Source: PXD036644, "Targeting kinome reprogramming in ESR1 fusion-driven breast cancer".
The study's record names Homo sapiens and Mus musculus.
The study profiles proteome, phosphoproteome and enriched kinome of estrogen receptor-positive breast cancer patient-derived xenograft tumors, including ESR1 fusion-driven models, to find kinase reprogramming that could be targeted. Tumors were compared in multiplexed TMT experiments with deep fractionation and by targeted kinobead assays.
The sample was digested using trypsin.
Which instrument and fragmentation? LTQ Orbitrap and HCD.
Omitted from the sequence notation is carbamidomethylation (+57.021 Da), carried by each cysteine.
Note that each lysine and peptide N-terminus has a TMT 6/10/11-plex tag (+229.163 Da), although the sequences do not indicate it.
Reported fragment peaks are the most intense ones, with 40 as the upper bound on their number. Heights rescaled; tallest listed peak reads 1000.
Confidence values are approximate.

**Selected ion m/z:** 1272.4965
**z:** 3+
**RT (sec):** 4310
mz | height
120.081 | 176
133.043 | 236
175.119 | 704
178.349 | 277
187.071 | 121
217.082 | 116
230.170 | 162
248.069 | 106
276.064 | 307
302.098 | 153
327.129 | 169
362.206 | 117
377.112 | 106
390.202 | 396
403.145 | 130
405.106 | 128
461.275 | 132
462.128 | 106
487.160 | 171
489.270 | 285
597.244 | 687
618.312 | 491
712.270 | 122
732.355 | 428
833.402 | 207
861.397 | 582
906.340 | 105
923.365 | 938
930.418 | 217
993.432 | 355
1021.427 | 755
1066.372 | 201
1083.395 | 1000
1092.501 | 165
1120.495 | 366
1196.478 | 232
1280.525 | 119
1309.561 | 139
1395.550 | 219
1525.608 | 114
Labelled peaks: 175.119 [y1], 597.244 [y4], 712.270 [y5], 923.365 [y7], 1083.395 [y8], 1196.478 [y9], 1309.561 [y10], 390.202 [b1], 489.270 [b2], 618.312 [b3], 732.355 [b4], 861.397 [b5], 1021.427 [b6], 1120.495 [b7], 1280.525 [b8], 1395.550 [b9], 906.340 [y7-NH3], 1066.372 [y8-NH3], 362.206 [a1], 461.275 [a2], 833.402 [a5], 993.432 [a6], 1092.501 [a7], 187.071 [EG internal], 217.082 [SE internal], 248.069 [CS internal], 276.064 [CD internal], 302.098 [DEG internal], 327.129 [PND internal], 377.112 [CSE internal], 403.145 [TGED internal], 405.106 [CDE internal], 462.128 [CDEG internal], 487.160 [CPND internal], 120.081 [imm(F)], 133.043 [imm(C(cam))], 230.170 [tag ion]
ID: CVENECVCDEGFTGEDCSELICPNDCFDR, high
Modified residues: only the fixed ones
Calculated monoisotopic mass: 3814.4823 Da
Precursor error: -3.8 ppm
Share of listed intensity explained: 95%
Bond coverage: 16 of 28
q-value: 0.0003
Order taken from the database: E10-E19, P23-N24, C26-D28